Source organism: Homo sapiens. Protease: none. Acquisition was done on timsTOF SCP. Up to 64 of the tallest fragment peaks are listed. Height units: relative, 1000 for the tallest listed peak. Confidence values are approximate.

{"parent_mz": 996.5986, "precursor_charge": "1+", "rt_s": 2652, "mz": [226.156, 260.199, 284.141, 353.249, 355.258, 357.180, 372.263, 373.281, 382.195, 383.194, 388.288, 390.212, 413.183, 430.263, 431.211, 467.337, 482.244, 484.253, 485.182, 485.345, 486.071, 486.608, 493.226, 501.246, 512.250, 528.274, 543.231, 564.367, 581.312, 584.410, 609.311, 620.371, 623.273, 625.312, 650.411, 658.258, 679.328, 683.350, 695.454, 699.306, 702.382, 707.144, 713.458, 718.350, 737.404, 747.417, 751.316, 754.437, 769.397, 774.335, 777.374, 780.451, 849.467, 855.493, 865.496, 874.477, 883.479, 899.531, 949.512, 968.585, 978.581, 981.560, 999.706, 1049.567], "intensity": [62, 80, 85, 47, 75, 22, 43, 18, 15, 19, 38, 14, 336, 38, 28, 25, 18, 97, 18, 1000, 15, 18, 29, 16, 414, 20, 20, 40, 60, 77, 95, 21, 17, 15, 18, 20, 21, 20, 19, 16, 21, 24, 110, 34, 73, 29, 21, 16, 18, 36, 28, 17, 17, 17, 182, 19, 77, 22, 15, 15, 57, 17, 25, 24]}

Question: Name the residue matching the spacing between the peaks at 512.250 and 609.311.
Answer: The interval measures 97.061 and matches proline (P), residue mass 97.053.

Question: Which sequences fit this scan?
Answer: {"PWEVPKKL": "high, 99%"}

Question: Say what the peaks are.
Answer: 226.16 internal PK, 260.20 y2+, 284.14 b2+, 388.29 y3+, 413.18 b3+, 467.34 y4-H2O+, 484.25 a4+, 485.35 y4+, 512.25 b4+, 581.31 a5+, 584.41 y5+, 609.31 b5+, 695.45 y6-H2O+, 713.46 y6+, 737.40 b6+, 865.50 b7+, 899.53 y7+, 978.58 precursor-H2O+

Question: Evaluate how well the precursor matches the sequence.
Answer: With a calculated m/z of 996.5877, the error comes to +11.0 ppm.

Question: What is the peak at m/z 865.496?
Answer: m/z: 865.496 | Ion: b7+ | Description: the first 7 residues (PWEVPKK), charge 1+

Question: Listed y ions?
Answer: y2, y3, y4, y5, y6 and y7.

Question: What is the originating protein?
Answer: S-adenosylmethionine synthase isoform type-2 (MAT2A, P31153), residues 386 to 393.